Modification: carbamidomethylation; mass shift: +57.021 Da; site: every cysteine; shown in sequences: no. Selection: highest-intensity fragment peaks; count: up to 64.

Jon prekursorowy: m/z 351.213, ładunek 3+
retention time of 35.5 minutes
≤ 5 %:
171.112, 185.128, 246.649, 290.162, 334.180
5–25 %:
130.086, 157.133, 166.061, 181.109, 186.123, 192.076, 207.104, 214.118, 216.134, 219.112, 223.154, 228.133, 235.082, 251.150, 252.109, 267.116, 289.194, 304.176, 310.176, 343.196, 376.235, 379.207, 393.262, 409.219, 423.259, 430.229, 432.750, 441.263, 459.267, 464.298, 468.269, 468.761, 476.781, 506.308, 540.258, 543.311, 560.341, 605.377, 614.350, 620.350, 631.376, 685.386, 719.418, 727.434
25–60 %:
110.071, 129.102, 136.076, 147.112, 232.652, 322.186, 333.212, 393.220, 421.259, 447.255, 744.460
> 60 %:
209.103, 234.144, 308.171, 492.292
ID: VAHLAINVSK
Certainty: 99%
Modifications: none
Calculated monoisotopic mass: 1050.6186 Da
Protein: Glutathione S-transferase 3, mitochondrial (MGST3, O14880)
Taxon: Homo sapiens
Peak annotations:
147.112: y1+ +K
234.144: y2+ +S
333.212: y3+ +V
447.255: y4+ +N
560.341: y5+ +I
631.376: y6+ +A
744.460: y7+ +L
441.263: y8++ +H
476.781: y9++ +A
171.112: b2+ +VA
308.171: b3+ +H
421.259: b4+ +L
492.292: b5+ +A
246.649: b5++
605.377: b6+ +I
719.418: b7+ +N
129.102: y1-H2O+
130.086: y1-NH3+
216.134: y2-H2O+
430.229: y4-NH3+
543.311: y5-NH3+
614.350: y6-NH3+
727.434: y7-NH3+
432.750: y8-NH3++
468.269: y9-NH3++
290.162: b3-H2O+
393.262: a4+
464.298: a5+
157.133: int. LA-CO
181.109: int. AH-CO
185.128: int. LA
186.123: int. NV-CO
209.103: int. AH
214.118: int. NV
223.154: int. HL-CO
228.133: int. IN
251.150: int. HL
322.186: int. AHL
110.071: H immonium

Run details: In terms of species, the sample is from Homo sapiens. Fragmentation: HCD.